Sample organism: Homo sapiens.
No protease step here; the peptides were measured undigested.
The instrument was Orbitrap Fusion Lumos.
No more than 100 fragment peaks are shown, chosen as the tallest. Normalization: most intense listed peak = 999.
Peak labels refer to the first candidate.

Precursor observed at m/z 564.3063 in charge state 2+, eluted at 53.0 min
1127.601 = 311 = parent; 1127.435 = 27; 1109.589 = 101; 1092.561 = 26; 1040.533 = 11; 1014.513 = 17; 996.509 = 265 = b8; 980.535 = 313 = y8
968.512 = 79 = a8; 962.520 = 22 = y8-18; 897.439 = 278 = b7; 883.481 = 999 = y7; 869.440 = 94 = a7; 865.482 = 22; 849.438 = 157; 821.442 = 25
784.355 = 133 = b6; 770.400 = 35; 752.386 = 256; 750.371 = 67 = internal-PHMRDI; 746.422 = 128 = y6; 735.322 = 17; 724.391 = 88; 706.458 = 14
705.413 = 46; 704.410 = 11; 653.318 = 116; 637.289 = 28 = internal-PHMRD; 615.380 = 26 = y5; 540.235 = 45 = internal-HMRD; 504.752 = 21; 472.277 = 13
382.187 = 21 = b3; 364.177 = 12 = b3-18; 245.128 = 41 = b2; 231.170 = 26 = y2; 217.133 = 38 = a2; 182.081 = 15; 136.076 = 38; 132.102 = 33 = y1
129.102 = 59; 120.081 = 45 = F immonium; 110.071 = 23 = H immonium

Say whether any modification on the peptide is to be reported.
No modifications to list.

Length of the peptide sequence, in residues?
Its length is 9 residues.

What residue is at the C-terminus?
Residue: leucine or isoleucine (L/I).

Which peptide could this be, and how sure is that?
{"FPHMRDIVI": "very high"}

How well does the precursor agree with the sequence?
Calculation gives m/z 564.3051, hence an error of +2.0 ppm.

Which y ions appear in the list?
y1, y2, y5, y6, y7 and y8.

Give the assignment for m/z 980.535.
The m/z 980.535 peak is y8, meaning the last 8 residues (PHMRDIVI), charge 1+.